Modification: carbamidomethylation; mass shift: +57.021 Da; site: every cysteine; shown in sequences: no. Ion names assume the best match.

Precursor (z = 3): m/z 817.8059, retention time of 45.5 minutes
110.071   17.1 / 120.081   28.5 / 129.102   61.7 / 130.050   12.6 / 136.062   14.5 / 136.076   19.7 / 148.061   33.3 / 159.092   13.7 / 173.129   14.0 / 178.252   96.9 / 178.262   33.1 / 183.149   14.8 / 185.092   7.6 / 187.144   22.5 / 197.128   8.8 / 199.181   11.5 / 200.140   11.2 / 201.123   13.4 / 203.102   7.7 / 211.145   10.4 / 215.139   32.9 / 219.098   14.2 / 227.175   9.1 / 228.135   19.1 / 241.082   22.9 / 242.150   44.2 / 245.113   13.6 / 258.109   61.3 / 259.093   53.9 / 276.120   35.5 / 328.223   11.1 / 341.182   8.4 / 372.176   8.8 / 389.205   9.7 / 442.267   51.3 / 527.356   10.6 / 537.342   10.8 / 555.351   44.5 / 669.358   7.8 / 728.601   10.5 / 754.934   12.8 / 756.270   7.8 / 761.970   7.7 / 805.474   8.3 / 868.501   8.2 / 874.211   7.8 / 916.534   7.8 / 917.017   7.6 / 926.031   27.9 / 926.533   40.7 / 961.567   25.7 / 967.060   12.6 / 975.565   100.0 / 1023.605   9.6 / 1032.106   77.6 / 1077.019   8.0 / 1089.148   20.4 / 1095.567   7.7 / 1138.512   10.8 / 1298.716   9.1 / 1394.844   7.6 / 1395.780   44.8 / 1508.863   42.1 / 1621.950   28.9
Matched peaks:
148.061,y1
276.120,y2
389.205,y3
215.139,b2
328.223,b3
442.267,b4
555.351,b5
805.474,b14++
926.031,b17++
975.565,b18++
1032.106,b19++
130.050,y1-H2O
258.109,y2-H2O
259.093,y2-NH3
372.176,y3-NH3
197.128,b2-H2O
537.342,b5-H2O
917.017,b17-H2O++
967.060,b18-NH3++
187.144,a2
527.356,a5
183.149,internal IP-CO
185.092,internal SP
199.181,internal LL-CO
200.140,internal LN-CO
211.145,internal IP
227.175,internal LL
228.135,internal LN
242.150,internal IQ
341.182,internal PSGV
926.533,b17++ 13C
Match: TLLNIPIKRTMIQSPSGVILQE - 0.99
Formula: C109H191N29O32S | Calculated monoisotopic mass: 2450.3931 Da | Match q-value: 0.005 | Organism: Homo sapiens | Precursor neutral mass: 2450.396 Da | Order not shown by the fragments: T1-L2, P6-S14, P15-G17

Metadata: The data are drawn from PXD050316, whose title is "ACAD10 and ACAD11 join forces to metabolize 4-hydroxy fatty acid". The biological source of the sample is Homo sapiens. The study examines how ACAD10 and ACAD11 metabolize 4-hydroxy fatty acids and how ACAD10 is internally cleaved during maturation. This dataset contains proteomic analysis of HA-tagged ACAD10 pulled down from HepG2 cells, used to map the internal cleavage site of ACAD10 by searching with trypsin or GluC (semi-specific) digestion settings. Sample conditions: material: cell lysate affinity pull-down; extract: anti-HA pull-down. The digesting enzyme was Glu-C. Fragmentation by HCD; spectra measured on Orbitrap Fusion Lumos.